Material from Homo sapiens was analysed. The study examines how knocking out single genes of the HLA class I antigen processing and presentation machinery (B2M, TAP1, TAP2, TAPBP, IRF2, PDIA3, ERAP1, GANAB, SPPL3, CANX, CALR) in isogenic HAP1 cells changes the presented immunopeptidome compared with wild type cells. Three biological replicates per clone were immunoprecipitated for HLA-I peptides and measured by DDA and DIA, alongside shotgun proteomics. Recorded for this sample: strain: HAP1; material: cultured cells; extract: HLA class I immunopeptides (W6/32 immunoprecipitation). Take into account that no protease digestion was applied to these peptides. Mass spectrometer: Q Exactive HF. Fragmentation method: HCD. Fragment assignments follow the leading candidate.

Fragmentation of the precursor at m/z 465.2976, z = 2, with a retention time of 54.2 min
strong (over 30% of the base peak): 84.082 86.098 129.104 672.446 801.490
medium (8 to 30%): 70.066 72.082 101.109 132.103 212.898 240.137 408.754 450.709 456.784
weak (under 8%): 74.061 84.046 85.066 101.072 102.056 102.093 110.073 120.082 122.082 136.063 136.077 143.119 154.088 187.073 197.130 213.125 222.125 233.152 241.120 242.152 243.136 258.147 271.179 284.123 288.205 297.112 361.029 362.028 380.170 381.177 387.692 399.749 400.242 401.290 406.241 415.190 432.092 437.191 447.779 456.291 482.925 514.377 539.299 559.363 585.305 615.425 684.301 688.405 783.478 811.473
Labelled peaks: 132.10 is y1 +L | 288.21 is y2 +R | 401.29 is y3 +I | 514.38 is y4 +I | 615.43 is y5 +T | 672.45 is y6 +G | 801.49 is y7 +E | 258.15 is b2 +KE | 399.75 is b7^2+ | 271.18 is y2-NH3 | 783.48 is y7-H2O | 240.14 is b2-H2O | 241.12 is b2-NH3 | 101.11 is a1 | 456.29 is prec-H2O^2+ | 456.78 is prec-NH3^2+ | 74.06 is immonium T | 84.05 is immonium E-H2O | 84.08 is immonium K-NH3 | 86.10 is immonium L/I | 102.06 is immonium E
Top candidate: KEGTIIRL
Match probability: 98%
Next best: none
Molecular formula: C41H76N12O12 | Calculated mass: 928.5706 Da | Precursor error: +10.8 ppm | Matched intensity: 55% | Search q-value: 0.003 | Organism: Homo sapiens | Precursor neutral mass: 928.581 Da | Order taken from the database: none